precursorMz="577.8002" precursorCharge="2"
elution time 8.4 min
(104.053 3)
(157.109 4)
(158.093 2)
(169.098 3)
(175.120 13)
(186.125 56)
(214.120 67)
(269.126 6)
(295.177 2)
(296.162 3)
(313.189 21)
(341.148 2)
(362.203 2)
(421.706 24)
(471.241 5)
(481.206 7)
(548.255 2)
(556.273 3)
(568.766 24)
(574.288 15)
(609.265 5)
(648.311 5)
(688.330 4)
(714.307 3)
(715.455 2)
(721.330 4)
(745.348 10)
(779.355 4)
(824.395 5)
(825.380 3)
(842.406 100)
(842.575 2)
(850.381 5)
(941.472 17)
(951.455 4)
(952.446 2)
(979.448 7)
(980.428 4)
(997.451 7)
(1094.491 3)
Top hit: NVVPGNPDQSK
Estimated probability: 99%
Formula: C48H79N15O18 | Calculated monoisotopic mass: 1153.5728 Da | Precursor error: +11.3 ppm | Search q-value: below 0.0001 | Protein: Cytochrome b6 (DEACI_0719, A0A8S0X3G3) | Taxon: Acididesulfobacillus acetoxydans | Neutral mass: 1153.586 Da
Peak labels:
186.125  a2
214.120  b2
269.126  internal PGN
295.177  b3-H2O
296.162  b3-NH3
313.189  b3
341.148  internal PDQ
362.203  y3
421.706  y8(2+)
471.241  y9(2+)
481.206  internal PGNPD
556.273  y5-H2O
574.288  y5
609.265  internal PGNPDQ
688.330  y6
745.348  y7
824.395  y8-H2O
825.380  y8-NH3
842.406  y8
941.472  y9
Likely interfering peptide: RFESQMAER (2+, m/z 577.28): y1 175.120, b5 648.311, y6 721.330, b6 779.355, y7 850.381, y8 997.451

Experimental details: This sample is of Acididesulfobacillus acetoxydans origin. Conditions of this sample: strain: DSM 29876; material: cells; medium: anoxic basal medium with glycerol and yeast extract; time: mid-exponential phase; treatment: nitrate as electron acceptor (20 mM nitrate). Enzyme: trypsin. MS/MS on Orbitrap Exploris 480, fragmentation by HCD.